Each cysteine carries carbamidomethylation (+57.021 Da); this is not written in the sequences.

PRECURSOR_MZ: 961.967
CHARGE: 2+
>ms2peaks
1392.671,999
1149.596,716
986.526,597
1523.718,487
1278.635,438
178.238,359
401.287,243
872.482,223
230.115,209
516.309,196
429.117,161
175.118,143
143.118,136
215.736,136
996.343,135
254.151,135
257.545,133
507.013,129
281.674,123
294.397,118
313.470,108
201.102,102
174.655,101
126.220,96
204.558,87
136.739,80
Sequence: GLTQMNEYNEQVDLLR
How sure: confident, 99%
Other candidates: n/a
Modified residues: none
Monoisotopic mass: 1921.9204 Da
Backbone bonds with an ion: 9 of 15
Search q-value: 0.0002
From protein: Poly(U)-specific endoribonuclease homolog (LOC113502175, A0A7E5WGX2)
Protein positions: 191-206
Organism: Trichoplusia ni
Neutral mass: 1921.919 Da
Residues whose order the peaks leave open: G1-Q4, E10-V12
Identified fragments: 175.12: y1 | 401.29: y3 | 516.31: y4 | 872.48: y7 | 986.53: y8 | 1149.60: y9 | 1278.64: y10 | 1392.67: y11 | 1523.72: y12 | 254.15: b3-H2O | 143.12: a2 | 230.12: int. TQ

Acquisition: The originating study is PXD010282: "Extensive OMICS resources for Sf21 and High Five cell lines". The study covers Spodoptera frugiperda and Trichoplusia ni. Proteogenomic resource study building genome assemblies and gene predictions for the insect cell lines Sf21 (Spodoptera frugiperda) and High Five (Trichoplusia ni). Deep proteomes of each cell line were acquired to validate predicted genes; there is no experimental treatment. Sample conditions: strain: High Five; material: cells; extract: tryptic peptides, high pH reversed-phase prefractionated; method: MaxQuant Andromeda peak list, HCD FTMS. Protein cleavage by trypsin. Fragment peaks have been charge-reduced to 1+ wherever their charge could be determined.